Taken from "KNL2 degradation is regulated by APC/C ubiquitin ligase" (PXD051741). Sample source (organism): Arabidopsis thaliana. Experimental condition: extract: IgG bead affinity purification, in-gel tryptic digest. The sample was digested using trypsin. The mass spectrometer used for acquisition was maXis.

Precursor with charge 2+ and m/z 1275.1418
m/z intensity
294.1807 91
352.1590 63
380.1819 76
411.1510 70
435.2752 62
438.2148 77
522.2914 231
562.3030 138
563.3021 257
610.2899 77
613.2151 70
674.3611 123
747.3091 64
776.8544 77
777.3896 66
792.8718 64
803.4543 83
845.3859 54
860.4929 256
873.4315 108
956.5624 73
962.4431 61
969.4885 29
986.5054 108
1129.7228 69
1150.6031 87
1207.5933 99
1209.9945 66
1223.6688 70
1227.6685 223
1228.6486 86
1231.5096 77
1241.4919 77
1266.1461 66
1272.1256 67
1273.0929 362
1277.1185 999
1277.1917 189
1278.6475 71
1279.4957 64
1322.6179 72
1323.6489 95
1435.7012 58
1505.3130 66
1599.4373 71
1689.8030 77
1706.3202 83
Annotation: y2 294.18; y4 522.29; y7 803.45; y8 860.49; y12 1322.62; y13 1435.70; b8 873.43; b9 986.51; b11 1227.67; b15 1689.80; b9-NH3 969.49; prec-H2O++ 1266.15
Matches: {"SNLQTSELLQIGEM[Oxidation]EGPALDLFK": "90%"}
Modified residues: oxidation on M14
Formula: C111H181N27O39S
Monoisotopic mass: 2548.2731 Da
Error: -1.6 ppm
Share of listed intensity explained: 25%
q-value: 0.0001
Measured neutral mass: 2548.269 Da
Residues the ladder does not order: S1-L8, G12-E15, P17-L19, D20-L21, F22-K23